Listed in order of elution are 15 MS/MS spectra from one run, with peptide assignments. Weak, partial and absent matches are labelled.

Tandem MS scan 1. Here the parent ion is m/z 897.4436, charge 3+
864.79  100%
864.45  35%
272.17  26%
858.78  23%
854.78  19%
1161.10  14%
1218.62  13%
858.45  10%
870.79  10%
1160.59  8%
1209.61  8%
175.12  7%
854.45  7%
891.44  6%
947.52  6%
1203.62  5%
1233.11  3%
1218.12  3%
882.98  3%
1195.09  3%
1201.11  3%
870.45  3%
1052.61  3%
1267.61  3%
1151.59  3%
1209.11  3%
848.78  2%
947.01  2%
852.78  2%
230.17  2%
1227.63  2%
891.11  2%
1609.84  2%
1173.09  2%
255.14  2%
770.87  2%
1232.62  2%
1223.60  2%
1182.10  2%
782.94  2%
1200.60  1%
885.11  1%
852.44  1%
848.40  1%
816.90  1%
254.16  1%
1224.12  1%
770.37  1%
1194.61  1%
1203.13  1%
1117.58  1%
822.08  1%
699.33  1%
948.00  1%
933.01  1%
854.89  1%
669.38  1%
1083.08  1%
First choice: (tmtpro)-EK(tmtpro)ADREVQAEQPSSSS(ph)PR with an M+1 precursor
Confidence: moderate
Alternatives: (tmtpro)-EK(tmtpro)ADREVQAEQPS(ph)SSSPR with an M+1 precursor (very weak); (tmtpro)-EK(tmtpro)ADREVQAEQPSS(ph)SSPR with an M+1 precursor (very weak)
Too few site-determining ions to place the modification firmly.
Labelled peaks under the best match: y1 (175.12); y2-H2O (254.16); y2-NH3 (255.14); y2 (272.17); b6++ (669.38); y7-H3PO4 (699.33); y14-H3PO4++ (770.37); y14-H3PO4++ isotope (770.87); b8++ (782.94); p-H3PO4+++ (864.45); p-H3PO4+++ isotope (864.79); b10++ (882.98); p-H2O+++ (891.11); p-NH3+++ (891.44); b11++ (947.01); b11++ isotope (947.52); b4 (1052.61); b15-NH3++ (1117.58); b16-H3PO4++ (1160.59); b16-H3PO4++ isotope (1161.10); b16-H2O++ (1200.60); b16-H2O++ isotope (1201.11); b17-H3PO4++ (1209.11); b17-H3PO4++ isotope (1209.61)

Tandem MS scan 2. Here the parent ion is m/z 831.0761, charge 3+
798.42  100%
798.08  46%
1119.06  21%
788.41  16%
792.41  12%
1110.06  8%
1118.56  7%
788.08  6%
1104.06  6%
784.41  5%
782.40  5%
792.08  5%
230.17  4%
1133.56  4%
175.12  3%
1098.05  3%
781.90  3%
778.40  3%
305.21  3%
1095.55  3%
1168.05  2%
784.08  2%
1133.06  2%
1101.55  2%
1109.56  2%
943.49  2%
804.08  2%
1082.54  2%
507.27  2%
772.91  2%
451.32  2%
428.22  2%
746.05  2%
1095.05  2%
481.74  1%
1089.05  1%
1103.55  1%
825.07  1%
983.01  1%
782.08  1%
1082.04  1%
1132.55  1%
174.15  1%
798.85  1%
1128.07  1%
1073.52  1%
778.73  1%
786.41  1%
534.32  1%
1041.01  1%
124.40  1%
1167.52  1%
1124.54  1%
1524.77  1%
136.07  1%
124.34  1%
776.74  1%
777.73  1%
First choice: (tmtpro)-SDK(tmtpro)QYAENYTRPSS(ph)R with an M+1 precursor
Confidence: weak
Alternatives: (tmtpro)-SDK(tmtpro)QYAENYTRPS(ph)SR with an M+1 precursor (very weak)
Too few site-determining ions to place the modification firmly.
Labelled peaks under the best match: Imm-Y (136.07); y1 (175.12); whole tag (305.21); y4-H3PO4 (428.22); y8-H3PO4++ (481.74); b2 (507.27); b4++ (534.32); b8++ (772.91); p-H3PO4+++ (798.08); p-H3PO4+++ isotope (798.42); p-NH3+++ (825.07); y13-H3PO4++ (943.49); b11++ (983.01); b14-H3PO4++ (1109.56); b14-H3PO4++ isotope (1110.06)

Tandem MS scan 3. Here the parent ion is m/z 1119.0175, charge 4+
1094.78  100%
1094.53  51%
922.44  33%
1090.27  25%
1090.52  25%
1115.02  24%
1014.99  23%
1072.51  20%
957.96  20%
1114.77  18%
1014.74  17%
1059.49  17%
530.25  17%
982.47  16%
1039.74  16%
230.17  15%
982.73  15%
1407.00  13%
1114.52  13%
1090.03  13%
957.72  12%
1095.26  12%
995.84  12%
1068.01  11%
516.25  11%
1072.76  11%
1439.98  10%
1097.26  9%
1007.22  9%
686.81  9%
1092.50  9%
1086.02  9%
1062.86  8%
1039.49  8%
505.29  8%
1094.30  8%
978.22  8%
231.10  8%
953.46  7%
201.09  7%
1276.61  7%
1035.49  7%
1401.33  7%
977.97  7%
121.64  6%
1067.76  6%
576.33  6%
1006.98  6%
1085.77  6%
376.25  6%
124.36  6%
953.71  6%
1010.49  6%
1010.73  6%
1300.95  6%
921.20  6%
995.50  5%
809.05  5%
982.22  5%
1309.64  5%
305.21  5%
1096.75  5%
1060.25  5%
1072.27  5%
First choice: (tmtpro)-AEASSGDHPTDTEMK(tmtpro)EEQK(tmtpro)SNTAGSQS(ph)QVETEA with an M+1 precursor
Confidence: very weak
Alternatives: (tmtpro)-AEASSGDHPTDTEMK(tmtpro)EEQK(tmtpro)SNTAGS(ph)QSQVETEA with an M+1 precursor (very weak); (tmtpro)-AEASSGDHPTDTEMK(tmtpro)EEQK(tmtpro)S(ph)NTAGSQSQVETEA with an M+1 precursor (very weak); (tmtpro)-AEASSGDHPTDTEMK(tmtpro)EEQK(tmtpro)SNTAGSQSQVET(ph)EA with an M+1 precursor (very weak)
Too few site-determining ions to place the modification firmly.
Labelled peaks under the best match: y2-H2O (201.09); whole tag (305.21); b1 (376.25); b2 (505.29); b8++ (530.25); b3 (576.33); b11++ (686.81); b7 (922.44); b19+++ (995.50); b19+++ isotope (995.84); b8 (1059.49); p-NH3++++ (1114.52); p-NH3++++ isotope (1114.77); p-NH3++++ 2nd isotope (1115.02); b18++ (1276.61)

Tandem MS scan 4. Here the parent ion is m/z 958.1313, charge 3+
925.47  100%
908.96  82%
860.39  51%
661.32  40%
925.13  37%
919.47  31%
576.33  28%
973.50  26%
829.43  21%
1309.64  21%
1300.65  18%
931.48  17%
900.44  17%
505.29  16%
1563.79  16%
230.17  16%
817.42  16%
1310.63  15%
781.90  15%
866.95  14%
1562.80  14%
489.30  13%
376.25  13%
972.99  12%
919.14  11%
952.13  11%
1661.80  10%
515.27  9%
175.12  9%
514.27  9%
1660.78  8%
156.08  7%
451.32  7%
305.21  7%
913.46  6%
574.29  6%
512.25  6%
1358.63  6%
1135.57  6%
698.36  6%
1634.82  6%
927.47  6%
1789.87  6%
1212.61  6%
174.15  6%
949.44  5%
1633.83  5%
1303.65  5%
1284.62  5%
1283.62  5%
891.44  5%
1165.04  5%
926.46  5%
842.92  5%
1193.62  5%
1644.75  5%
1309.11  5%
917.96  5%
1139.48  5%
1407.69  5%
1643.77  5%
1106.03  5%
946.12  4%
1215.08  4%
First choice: (tmtpro)-AEAPSS(ph)PDVAPAGK(tmtpro)EDSPSASGR with an M+1 precursor
Confidence: moderate
Alternatives: (tmtpro)-AEAPS(ph)SPDVAPAGK(tmtpro)EDSPSASGR with an M+1 precursor (very weak)
Too few site-determining ions to place the modification firmly.
Labelled peaks under the best match: y1 (175.12); whole tag (305.21); b1 (376.25); b2 (505.29); y6 (574.29); b3 (576.33); y7 (661.32); y13++ (781.90); y14++ (817.42); b6-H3PO4 (829.43); y15++ (866.95); p-H3PO4+++ (925.13); p-H3PO4+++ isotope (925.47); p-NH3+++ (952.13); y17++ (972.99); y17++ isotope (973.50); b16++ (1106.03); b8 (1139.48); y13 (1562.80); y13 isotope (1563.79); y14 (1633.83); y14 isotope (1634.82)

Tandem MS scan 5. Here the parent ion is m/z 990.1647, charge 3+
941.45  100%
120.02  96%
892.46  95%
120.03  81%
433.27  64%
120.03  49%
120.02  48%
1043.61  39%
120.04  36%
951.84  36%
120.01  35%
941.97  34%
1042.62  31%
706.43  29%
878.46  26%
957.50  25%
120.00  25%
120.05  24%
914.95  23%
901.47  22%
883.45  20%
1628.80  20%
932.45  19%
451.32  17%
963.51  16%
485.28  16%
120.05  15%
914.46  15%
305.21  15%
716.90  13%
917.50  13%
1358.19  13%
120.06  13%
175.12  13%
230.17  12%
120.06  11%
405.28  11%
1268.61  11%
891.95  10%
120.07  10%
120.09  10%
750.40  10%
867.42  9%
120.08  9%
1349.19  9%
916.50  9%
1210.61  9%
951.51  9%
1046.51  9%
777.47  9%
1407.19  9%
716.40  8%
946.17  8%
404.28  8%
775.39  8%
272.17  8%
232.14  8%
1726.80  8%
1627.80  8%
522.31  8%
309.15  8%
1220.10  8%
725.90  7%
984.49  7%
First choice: (tmtpro)-QPGYQPPNPHPGPSS(ph)PPAAPASK(tmtpro) with an M+1 precursor
Confidence: moderate
Alternatives: (tmtpro)-QPGYQPPNPHPGPS(ph)SPPAAPASK(tmtpro) with an M+1 precursor (very weak)
Too few site-determining ions to place the modification firmly.
Labelled peaks under the best match: whole tag (305.21); a1 (405.28); b1 (433.27); y1 (451.32); y4 (706.43); b4 (750.40); y5 (777.47); b5 (878.46); b15-H3PO4++ (914.46); b6-H2O (957.50); y8 (1042.62)

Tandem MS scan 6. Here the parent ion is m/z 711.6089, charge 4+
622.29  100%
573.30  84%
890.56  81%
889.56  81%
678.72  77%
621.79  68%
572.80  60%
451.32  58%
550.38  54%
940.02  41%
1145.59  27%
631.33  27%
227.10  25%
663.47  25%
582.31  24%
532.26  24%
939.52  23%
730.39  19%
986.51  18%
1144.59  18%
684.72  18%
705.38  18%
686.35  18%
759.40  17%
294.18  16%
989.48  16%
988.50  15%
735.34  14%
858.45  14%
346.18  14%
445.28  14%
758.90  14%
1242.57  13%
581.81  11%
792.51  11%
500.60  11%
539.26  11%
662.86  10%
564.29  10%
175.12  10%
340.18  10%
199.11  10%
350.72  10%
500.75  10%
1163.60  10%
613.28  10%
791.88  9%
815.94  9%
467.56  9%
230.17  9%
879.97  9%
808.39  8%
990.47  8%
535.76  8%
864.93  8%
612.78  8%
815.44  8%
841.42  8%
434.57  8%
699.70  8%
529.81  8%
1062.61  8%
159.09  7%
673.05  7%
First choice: (tmtpro)-HK(tmtpro)S(ph)DNETNLQQQVVWGNR with an M+2 precursor
Confidence: moderate
Alternatives: (tmtpro)-HK(tmtpro)S(ph)DNETN(deam)LQQQVVWGNR with an M+1 precursor (very weak)
The 1 Da shift has two readings: isotope or deamidation.
Labelled peaks under the best match: Imm-W (159.09); y1 (175.12); y3 (346.18); b4-H3PO4++ (529.81); y4 (532.26); y5 (631.33); y6 (730.39); b8-H3PO4++ (758.90); b8-H3PO4++ isotope (759.40); b9-H3PO4++ (815.44); b9-H3PO4++ isotope (815.94); y7-NH3 (841.42); y7 (858.45); y8 (986.51)

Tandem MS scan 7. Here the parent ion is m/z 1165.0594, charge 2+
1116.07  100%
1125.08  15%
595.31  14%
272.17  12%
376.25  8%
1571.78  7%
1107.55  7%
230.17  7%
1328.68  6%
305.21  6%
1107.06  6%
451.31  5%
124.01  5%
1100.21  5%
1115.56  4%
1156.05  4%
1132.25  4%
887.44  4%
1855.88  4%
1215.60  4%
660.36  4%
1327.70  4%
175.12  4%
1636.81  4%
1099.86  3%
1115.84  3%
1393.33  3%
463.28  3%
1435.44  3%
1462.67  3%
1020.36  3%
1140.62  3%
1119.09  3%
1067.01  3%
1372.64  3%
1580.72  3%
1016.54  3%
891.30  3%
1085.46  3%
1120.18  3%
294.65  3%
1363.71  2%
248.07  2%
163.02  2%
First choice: (tmtpro)-ASQS(ph)AGDIN(deam)TIYQPPEPR
Confidence: weak
Alternatives: (tmtpro)-ASQS(ph)AGDINTIYQ(deam)PPEPR (weak); (tmtpro)-ASQS(ph)AGDINTIYQPPEPR with an M+1 precursor (very weak)
The 1 Da shift has two readings: isotope or deamidation.
Labelled peaks under the best match: y1 (175.12); y2 (272.17); whole tag (305.21); b1 (376.25); b2 (463.28); y5 (595.31); b4-H3PO4 (660.36); b8-H3PO4 (1016.54); p-H3PO4++ (1116.07); p-H2O++ (1156.05); y10 (1215.60); y11 (1328.68); y14 (1571.78); b13-H3PO4 (1636.81); y17-H3PO4 (1855.88)

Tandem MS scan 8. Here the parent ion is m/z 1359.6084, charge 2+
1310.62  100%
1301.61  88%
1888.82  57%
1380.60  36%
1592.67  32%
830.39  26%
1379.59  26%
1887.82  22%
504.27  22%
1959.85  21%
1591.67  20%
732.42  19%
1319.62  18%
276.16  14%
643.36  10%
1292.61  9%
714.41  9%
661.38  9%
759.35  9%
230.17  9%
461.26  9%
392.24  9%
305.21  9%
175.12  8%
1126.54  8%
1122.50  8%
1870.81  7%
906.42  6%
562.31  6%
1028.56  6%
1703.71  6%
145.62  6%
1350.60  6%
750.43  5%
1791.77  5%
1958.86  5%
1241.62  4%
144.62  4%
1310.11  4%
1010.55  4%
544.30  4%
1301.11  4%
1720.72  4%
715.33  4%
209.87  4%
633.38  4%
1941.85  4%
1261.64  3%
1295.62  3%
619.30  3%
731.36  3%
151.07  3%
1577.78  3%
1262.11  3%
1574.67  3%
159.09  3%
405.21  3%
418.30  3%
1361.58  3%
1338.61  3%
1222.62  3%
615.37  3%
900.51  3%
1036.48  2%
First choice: (tmtpro)-SS(ph)TVAPAQPDGAESEWTDVETR with an M+1 precursor
Confidence: strong
Alternatives: (tmtpro)-SST(ph)VAPAQPDGAESEWTDVETR with an M+1 precursor (very weak)
Too few site-determining ions to place the modification firmly.
Backbone bonds with an ion: 12 of 21; Order taken from the database: S2-V4, P6-Q8, P9-D10, G11-E13, S14-E15, W16-T17
Labelled peaks under the best match: Imm-W (159.09); y1 (175.12); y2 (276.16); whole tag (305.21); b1 (392.24); y3 (405.21); b2-H3PO4 (461.26); y4 (504.27); b3-H3PO4 (562.31); y5 (619.30); b4-H3PO4 (661.38); a4 (731.36); b5-H3PO4 (732.42); b4 (759.35); b5 (830.39); b7-H3PO4 (900.51); y7 (906.42); b8-H3PO4 (1028.56); y9 (1122.50); b8 (1126.54); p-H3PO4++ (1310.11); a10 (1310.62); b10 (1338.61); p-NH3++ (1350.60); y12-H2O (1361.58); y12 (1379.59); y12 isotope (1380.60); y14 (1591.67); y14 isotope (1592.67); y17 (1887.82); y17 isotope (1888.82); y18 (1958.86); y18 isotope (1959.85)

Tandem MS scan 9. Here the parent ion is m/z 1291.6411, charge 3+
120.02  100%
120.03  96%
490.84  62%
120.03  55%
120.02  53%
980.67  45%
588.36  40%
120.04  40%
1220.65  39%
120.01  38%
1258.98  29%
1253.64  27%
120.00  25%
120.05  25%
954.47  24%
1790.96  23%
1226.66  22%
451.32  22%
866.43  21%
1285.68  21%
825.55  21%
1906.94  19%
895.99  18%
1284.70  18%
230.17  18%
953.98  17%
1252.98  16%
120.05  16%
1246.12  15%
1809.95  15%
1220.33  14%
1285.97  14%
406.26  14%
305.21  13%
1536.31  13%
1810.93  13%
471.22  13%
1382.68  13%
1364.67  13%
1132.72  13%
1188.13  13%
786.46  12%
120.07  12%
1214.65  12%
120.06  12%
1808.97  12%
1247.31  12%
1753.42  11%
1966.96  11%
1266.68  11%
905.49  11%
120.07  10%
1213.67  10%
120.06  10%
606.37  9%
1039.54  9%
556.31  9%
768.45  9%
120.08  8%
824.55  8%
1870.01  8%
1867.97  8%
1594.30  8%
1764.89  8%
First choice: (tmtpro)-TLS(ph)PTPASATAPTSQGIPTSDEEST(ph)PK(tmtpro)K(tmtpro) with an M+1 precursor
Confidence: very weak
Alternatives: (tmtpro)-TLSPT(ph)PASATAPTSQGIPTSDEEST(ph)PK(tmtpro)K(tmtpro) with an M+1 precursor (very weak); (tmtpro)-TLS(ph)PTPASATAPTSQGIPTS(ph)DEESTPK(tmtpro)K(tmtpro) with an M+1 precursor (very weak); (tmtpro)-TLSPT(ph)PASATAPTSQGIPTS(ph)DEESTPK(tmtpro)K(tmtpro) with an M+1 precursor (very weak)
Too few site-determining ions to place the modification firmly.
Labelled peaks under the best match: whole tag (305.21); b1 (406.26); y1 (451.32); internal PTSQG (471.22); y3++ (490.84); b3-H3PO4 (588.36); b5-H3PO4 (786.46); b5-H2O (866.43); y11++ (953.98); y3 (980.67); b10-H3PO4 (1213.67); b11-H3PO4 (1284.70); b11-H2O (1364.67); b11 (1382.68); y11-H3PO4 (1808.97); b17-H3PO4 (1867.97); y11 (1906.94)

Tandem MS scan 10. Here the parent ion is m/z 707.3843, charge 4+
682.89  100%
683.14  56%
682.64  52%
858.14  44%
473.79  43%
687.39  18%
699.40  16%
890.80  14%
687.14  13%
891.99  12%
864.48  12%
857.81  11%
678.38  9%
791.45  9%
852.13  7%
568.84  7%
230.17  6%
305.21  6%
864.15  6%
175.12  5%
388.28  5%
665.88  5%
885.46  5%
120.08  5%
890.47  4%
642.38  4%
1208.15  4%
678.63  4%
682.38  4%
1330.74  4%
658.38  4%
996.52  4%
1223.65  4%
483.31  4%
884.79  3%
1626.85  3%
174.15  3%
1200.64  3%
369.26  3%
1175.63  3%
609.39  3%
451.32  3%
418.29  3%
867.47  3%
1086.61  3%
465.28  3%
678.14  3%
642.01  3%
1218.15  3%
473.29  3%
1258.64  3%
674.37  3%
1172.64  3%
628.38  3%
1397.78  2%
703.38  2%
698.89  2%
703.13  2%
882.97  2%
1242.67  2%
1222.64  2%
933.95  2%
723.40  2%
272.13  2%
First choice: (tmtpro)-K(tmtpro)VEGNFNPFAS(ph)PQK(tmtpro)NR with an M+1 precursor
Confidence: strong
Backbone bonds with an ion: 7 of 15; Order taken from the database: V2-E3, G4-N5, P8-S11, P12-N15
Labelled peaks: Imm-F (120.08); y1 (175.12); y2-NH3 (272.13); whole tag (305.21); b1++ (369.26); y5-NH3++ (465.28); y5++ (473.79); b3++ (483.31); b5++ (568.84); b6++ (642.38); y9-H3PO4++ (665.88); p-H3PO4++++ (682.64); p-H3PO4++++ isotope (682.89); p-H3PO4++++ 2nd isotope (683.14); b7++ (699.40); y9-H3PO4 (1330.74); b7 (1397.78)

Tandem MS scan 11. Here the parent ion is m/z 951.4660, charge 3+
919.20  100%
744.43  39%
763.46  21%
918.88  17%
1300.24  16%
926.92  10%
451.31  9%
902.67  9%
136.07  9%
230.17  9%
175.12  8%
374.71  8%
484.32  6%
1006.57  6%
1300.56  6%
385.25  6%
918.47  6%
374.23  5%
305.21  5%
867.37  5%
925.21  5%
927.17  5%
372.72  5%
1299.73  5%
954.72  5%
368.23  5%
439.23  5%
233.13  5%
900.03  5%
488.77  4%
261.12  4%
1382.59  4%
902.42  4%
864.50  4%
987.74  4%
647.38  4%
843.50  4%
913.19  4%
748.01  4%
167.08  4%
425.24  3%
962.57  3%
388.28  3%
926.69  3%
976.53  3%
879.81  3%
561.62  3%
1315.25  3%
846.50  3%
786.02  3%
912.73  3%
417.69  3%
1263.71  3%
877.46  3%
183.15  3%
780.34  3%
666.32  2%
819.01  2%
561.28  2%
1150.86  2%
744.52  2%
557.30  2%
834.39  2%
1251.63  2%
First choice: (tmtpro)-S(ph)PHQLLSPSSFS(ph)PSATPSQK(tmtpro) with an M+1 precursor
Confidence: weak
Alternatives: (tmtpro)-S(ph)PHQLLS(ph)PSSFSPSATPSQK(tmtpro) with an M+1 precursor (very weak); (tmtpro)-S(ph)PHQLLSPSSFSPS(ph)ATPSQK(tmtpro) with an M+1 precursor (very weak); (tmtpro)-S(ph)PHQLLSPSS(ph)FSPSATPSQK(tmtpro) with an M+1 precursor (very weak)
Too few site-determining ions to place the modification firmly.
Labelled peaks under the best match: whole tag (305.21); b4++ (417.69); b5-H3PO4++ (425.24); y1 (451.31); y4 (763.46); y5-H2O (846.50); y5 (864.50); p-H3PO4+++ (918.47); b6-H3PO4 (962.57)

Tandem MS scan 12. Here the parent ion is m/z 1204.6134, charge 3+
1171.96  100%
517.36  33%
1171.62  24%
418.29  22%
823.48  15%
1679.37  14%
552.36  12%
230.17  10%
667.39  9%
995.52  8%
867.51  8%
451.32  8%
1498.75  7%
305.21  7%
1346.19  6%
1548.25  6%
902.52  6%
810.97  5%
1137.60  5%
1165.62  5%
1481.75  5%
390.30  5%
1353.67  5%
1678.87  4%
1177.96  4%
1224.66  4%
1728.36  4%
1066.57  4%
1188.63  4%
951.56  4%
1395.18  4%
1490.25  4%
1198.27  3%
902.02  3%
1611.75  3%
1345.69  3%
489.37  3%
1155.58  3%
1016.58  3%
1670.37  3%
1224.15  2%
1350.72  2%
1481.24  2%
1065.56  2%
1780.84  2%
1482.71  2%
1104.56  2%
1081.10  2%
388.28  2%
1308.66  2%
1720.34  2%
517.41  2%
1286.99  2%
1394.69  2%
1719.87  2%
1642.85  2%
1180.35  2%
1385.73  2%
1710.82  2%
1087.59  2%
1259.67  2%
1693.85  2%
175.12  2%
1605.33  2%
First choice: (tmtpro)-LVPSQEETK(tmtpro)LS(ph)VEESEAAGDGVDTK(tmtpro) with an M+1 precursor
Confidence: very strong
Backbone bonds with an ion: 17 of 24; Order taken from the database: P3-E7, S15-E16, G19-D20, G21-V22
Labelled peaks: whole tag (305.21); a1 (390.30); b1 (418.29); y1 (451.32); a2 (489.37); b2 (517.36); y2 (552.36); y3 (667.39); b9++ (810.97); y5 (823.48); b10++ (867.51); b11-H3PO4++ (902.02); b11-H3PO4++ isotope (902.52); b12-H3PO4++ (951.56); y7 (995.52); y8 (1066.57); b7 (1087.59); y9 (1137.60); p-H3PO4+++ (1171.62); p-H3PO4+++ isotope (1171.96); b8 (1188.63); p-H2O+++ (1198.27); b17-H3PO4++ (1224.15); b17-H3PO4++ isotope (1224.66); b18-H3PO4++ (1259.67); b18++ (1308.66); b20-H3PO4++ (1345.69); b20-H3PO4++ isotope (1346.19); y11 (1353.67); b20++ (1394.69); b20++ isotope (1395.18); b23-H3PO4++ (1481.24); b23-H3PO4++ isotope (1481.75); y12 (1482.71); y23-H3PO4++ (1498.75); y13 (1611.75); y14 (1710.82)

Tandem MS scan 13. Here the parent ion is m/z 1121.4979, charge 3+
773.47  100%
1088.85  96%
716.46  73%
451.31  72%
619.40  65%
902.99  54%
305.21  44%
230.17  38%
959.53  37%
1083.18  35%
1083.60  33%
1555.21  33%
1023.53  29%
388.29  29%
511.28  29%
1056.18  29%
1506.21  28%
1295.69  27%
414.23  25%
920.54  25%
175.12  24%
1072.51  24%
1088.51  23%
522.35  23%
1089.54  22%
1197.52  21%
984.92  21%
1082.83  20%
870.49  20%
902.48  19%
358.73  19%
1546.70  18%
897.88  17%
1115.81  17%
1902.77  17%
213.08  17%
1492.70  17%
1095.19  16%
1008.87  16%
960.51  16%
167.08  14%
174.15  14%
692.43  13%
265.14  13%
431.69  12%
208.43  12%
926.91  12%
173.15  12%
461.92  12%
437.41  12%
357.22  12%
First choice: (tmtpro)-FRFNSESESGSEAS(ph)S(ph)PDYFGPPAK(tmtpro) with an M+1 precursor
Confidence: very weak
Alternatives: (tmtpro)-FRFNSES(ph)ESGSEASS(ph)PDYFGPPAK(tmtpro) with an M+1 precursor (very weak); (tmtpro)-FRFNSESES(ph)GSEASS(ph)PDYFGPPAK(tmtpro) with an M+1 precursor (very weak); (tmtpro)-FRFNSESESGS(ph)EASS(ph)PDYFGPPAK(tmtpro) with an M+1 precursor (very weak)
Too few site-determining ions to place the modification firmly.
Labelled peaks under the best match: whole tag (305.21); y4++ (358.73); y1 (451.31); y2 (522.35); y3 (619.40); y4 (716.46); y5 (773.47); y6 (920.54); b15-H3PO4++ (984.92); y7 (1083.60); p-H3PO4+++ (1088.51); p-H3PO4+++ isotope (1088.85); y9 (1295.69)

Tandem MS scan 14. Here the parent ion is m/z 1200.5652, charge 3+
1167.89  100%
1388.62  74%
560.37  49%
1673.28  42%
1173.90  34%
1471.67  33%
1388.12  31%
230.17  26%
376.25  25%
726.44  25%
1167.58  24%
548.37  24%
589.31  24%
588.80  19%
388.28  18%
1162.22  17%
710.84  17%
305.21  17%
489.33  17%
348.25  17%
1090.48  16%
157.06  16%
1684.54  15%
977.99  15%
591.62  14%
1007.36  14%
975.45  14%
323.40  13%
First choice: (tmtpro)-ALAPS(ph)PPAEFIYYC(cam)VDEDELQPYTNRR with an M+1 precursor
Confidence: weak
Labelled peaks: whole tag (305.21); a1 (348.25); b1 (376.25); b2 (489.33); b3 (560.37); y9++ (588.80); y9++ isotope (589.31); y11++ (710.84); b5-H3PO4 (726.44); y22++ (1388.12); y22++ isotope (1388.62)

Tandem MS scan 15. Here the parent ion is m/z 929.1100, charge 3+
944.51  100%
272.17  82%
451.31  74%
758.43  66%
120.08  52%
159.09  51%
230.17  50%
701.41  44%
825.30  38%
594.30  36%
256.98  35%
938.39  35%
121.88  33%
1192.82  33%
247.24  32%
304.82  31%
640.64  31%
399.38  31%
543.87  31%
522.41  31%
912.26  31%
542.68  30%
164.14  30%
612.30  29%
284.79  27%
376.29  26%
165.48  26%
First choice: (tmtpro)-EGPLGWSSDGSLGSVLLDSPSS(ph)PR with an M+1 precursor
Confidence: weak
Alternatives: (tmtpro)-EGPLGWSSDGSLGSVLLDS(ph)PSSPR with an M+1 precursor (very weak); (tmtpro)-EGPLGWSSDGSLGSVLLDSPS(ph)SPR with an M+1 precursor (very weak)
Too few site-determining ions to place the modification firmly.
Labelled peaks under the best match: Imm-W (159.09); y2 (272.17); y6-H3PO4 (612.30); b4 (701.41); b5 (758.43); y7 (825.30); y8 (938.39); b6 (944.51)

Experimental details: Species listed for the study: Homo sapiens and Bos taurus. Recorded for this sample: strain: Expi293; material: cell line tryptic peptides; treatment: pooled quench conditions; extract: phosphopeptide enriched (Zr IMAC); pooled channels: Tris, hydroxylamine, methylamine quench. Protein digestion was performed with trypsin. Instrument = Orbitrap Ascend; fragmentation = HCD.